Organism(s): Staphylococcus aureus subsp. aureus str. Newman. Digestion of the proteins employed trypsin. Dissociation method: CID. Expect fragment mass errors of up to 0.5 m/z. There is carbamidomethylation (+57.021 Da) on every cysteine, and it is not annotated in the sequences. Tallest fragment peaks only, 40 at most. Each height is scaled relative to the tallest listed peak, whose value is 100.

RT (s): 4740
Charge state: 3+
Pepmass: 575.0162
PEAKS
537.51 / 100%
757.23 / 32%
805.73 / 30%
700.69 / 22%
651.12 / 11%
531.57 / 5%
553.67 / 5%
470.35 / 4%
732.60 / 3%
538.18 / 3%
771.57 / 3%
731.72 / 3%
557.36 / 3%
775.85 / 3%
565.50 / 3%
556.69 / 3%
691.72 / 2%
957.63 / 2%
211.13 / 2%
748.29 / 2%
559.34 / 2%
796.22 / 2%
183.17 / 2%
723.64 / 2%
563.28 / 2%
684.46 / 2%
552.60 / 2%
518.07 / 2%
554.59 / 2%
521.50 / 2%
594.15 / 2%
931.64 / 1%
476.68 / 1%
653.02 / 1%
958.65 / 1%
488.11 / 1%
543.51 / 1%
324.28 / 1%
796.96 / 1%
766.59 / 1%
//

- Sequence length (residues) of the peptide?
  Its length is 16 residues.

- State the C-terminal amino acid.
  K, lysine.

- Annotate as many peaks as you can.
  470.35 y4, 771.57 y7, 957.63 y9, 651.12 y12^2, 700.69 y13^2, 757.23 y14^2, 805.73 y15^2, 732.60 b14^2, 565.50 y5-H2O, 537.51 b5 or y15^3, 958.65 y9 isotope

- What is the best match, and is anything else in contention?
  IPIVNTKGESTIPLIK
Estimated confidence: 0.99
Alternative assignments: n/a

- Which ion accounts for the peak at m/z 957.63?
  The ion at m/z 957.63 is y9, corresponding to the last 9 residues (GESTIPLIK), charge 1+.

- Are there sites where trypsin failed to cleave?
  Cleavage was missed after K7, for a total of 1.